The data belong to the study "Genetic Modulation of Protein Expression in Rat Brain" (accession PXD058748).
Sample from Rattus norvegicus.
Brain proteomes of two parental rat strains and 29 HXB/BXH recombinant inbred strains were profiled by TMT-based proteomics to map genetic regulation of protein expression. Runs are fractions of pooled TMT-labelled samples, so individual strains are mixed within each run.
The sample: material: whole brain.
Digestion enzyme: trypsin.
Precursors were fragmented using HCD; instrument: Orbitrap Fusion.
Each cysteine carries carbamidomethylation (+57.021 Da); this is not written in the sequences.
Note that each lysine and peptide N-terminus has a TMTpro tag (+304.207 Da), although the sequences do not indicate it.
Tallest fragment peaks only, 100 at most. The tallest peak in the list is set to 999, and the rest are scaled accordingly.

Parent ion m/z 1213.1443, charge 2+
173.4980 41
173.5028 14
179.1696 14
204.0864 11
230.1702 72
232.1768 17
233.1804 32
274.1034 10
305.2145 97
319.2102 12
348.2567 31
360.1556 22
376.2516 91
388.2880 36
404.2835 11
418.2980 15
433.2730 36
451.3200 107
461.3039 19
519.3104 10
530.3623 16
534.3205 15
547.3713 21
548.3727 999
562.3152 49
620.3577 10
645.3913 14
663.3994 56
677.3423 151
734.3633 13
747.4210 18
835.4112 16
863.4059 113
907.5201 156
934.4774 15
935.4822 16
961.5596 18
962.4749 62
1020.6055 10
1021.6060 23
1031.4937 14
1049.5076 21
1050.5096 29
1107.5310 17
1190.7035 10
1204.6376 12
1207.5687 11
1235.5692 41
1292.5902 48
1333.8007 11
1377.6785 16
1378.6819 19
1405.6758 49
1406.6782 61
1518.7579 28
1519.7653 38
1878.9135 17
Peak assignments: {"int(SGE)": 274.1034, "cleaved tag": 305.2145, "a1": 348.2567, "int(PFD)": 360.1556, "b1": 376.2516, "b2": 433.2730, "y1": 451.3200, "y2-H2O": 530.3623, "a3": 534.3205, "y2": 548.3727, "b3": 562.3152, "y3-H2O": 645.3913, "y3": 663.3994, "b4": 677.3423, "b5": 734.3633, "a6": 835.4112, "b6": 863.4059, "y5": 907.5201, "a7": 934.4774, "a7 isotope": 935.4822, "b7": 962.4749, "y6": 1020.6055, "b8-H2O": 1031.4937, "b8": 1049.5076, "y8": 1190.7035, "precursor-NH3^2": 1204.6376, "a10": 1207.5687, "b10": 1235.5692, "b11": 1292.5902, "a12": 1377.6785, "a12 isotope": 1378.6819, "b12": 1405.6758, "b12 isotope": 1406.6782, "b13": 1518.7579, "b13 isotope": 1519.7653}
Leading candidate: AGEDGEVSGEGLLPFDPK
Est. probability: 99%
Could also be: nothing close
PTMs: only the fixed ones
Formula: C95[13C]14H171N21[15N]4O36
Monoisotopic mass: 2424.2670 Da
Precursor error: +2.9 ppm
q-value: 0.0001
Protein match: Activating signal cointegrator 1 complex subunit 3 (Ascc3, F1LPQ2)
Protein's organism: Rattus norvegicus
Observed mass: 2424.274 Da
Order not shown by the fragments: G9-E10, P14-F15